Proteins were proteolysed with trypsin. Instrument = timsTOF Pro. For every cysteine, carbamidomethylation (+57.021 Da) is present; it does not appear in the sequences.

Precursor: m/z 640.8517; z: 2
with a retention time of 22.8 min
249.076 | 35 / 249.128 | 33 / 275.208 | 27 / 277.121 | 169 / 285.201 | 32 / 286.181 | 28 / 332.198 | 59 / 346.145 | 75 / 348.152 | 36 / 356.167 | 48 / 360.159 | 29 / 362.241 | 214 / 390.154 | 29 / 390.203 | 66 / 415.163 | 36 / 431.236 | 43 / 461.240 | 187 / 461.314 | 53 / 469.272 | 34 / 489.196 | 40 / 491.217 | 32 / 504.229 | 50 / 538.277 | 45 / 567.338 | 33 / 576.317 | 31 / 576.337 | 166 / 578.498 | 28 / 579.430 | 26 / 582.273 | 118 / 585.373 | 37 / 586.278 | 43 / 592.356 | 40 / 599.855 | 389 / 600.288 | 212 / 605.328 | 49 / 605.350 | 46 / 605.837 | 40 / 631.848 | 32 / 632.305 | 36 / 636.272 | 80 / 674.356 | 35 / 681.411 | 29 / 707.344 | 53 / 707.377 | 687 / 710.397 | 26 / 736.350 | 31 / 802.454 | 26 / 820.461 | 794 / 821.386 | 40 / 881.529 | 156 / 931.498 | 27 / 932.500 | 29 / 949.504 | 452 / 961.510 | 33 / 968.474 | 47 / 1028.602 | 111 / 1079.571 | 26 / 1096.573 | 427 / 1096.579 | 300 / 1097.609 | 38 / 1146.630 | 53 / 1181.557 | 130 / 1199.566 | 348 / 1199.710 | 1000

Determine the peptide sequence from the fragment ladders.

Precursor record: m/z 640.8517 | charge 2+ | neutral mass 1279.689 Da.

We read the y series from the C-terminus, starting from water plus a proton (19.018):
y2 275.208: +256.190 = perhaps K + K
y3 362.241: +87.033 = S
y4 461.314: +99.073 = V
y5 576.337: +115.023 = D
y6 707.377: +131.040 = M
y7 820.461: +113.084 = L/I
y8 949.504: +129.043 = E
y9 1096.573: +147.069 = F
Step from the last y ion to MH+: 184.12 = a gap, perhaps A + L/I

The b ions, taken from the N-terminus, build up from a proton (1.007):
b(n) 332.198: +331.191 = an unassigned stretch
b(n) 461.240: +129.042 = E

These steps get as far as [gap 184.12]FELMDVS[gap 256.190], leaving the gaps open. I and L are not distinguished.

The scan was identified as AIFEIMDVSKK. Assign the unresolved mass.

184.12 Da is AI, whose residues add up to 184.121.
256.190 Da is KK, whose residues add up to 256.190.
Total: 1279.685 Da calculated, 1279.689 Da from the precursor.

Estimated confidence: 0.99
Annotation:
y7	820.46
y6	707.38
y8	949.50
y9	1096.57
y3	362.24
b4	461.24
int FE	277.12
y5	576.34
int MDV	346.15
int IFE	390.20
b3	332.20
y4	461.31
y10^2	605.33
parent-18^2	631.85
int IMD	360.16
y8-18 13C	932.50
y2	275.21
y8-18	931.50
y7-18	802.45